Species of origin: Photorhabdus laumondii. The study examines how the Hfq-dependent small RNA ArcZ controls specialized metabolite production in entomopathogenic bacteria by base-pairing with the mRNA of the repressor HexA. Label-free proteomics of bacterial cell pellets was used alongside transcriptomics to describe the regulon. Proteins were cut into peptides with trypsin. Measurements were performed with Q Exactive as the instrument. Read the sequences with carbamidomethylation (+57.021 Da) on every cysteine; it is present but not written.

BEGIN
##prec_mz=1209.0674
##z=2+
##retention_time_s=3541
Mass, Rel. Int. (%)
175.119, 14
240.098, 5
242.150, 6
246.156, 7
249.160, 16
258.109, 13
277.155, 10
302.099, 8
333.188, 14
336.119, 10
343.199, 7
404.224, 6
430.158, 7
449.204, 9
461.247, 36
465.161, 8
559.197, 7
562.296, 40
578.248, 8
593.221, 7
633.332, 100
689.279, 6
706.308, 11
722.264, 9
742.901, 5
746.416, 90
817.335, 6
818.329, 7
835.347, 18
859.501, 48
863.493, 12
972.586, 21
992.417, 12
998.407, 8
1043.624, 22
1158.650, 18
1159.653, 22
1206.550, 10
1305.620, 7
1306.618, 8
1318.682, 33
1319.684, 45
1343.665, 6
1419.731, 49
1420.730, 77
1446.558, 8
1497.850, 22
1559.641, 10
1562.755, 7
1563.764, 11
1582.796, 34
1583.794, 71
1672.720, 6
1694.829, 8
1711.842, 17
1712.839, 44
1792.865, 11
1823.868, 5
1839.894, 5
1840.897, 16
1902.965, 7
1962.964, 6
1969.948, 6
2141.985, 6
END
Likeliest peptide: LYGDEQEYTCDALIIATGASAR
ID confidence: confident, 99%
PTMs: only the fixed ones
Calculated monoisotopic mass: 2416.1217 Da
Bond coverage: 19 of 21
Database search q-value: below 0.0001
Protein match: Thioredoxin reductase (trxB, A0A6L9JKW9)
Residues: 97-118
Neutral mass: 2416.120 Da
Residues the ladder does not order: L1-Y2, G3-D4
Peak identities: 175.119 (y1), 246.156 (y2), 333.188 (y3), 404.224 (y4), 461.247 (y5), 562.296 (y6), 633.332 (y7), 746.416 (y8), 859.501 (y9), 972.586 (y10), 1043.624 (y11), 1158.650 (y12), 1318.682 (y13), 1419.731 (y14), 1582.796 (y15), 1711.842 (y16), 1839.894 (y17), 277.155 (b2), 449.204 (b4), 578.248 (b5), 706.308 (b6), 835.347 (b7), 998.407 (b8), 689.279 (b6-NH3), 817.335 (b7-H2O), 818.329 (b7-NH3), 249.160 (a2), 240.098 (int. EQ-H2O), 258.109 (int. EQ), 302.099 (int. GDE), 336.119 (int. YGD), 343.199 (int. IATG), 430.158 (int. GDEQ), 465.161 (int. YGDE), 1159.653 (y12 M+1), 1319.684 (y13 M+1), 1420.730 (y14 M+1)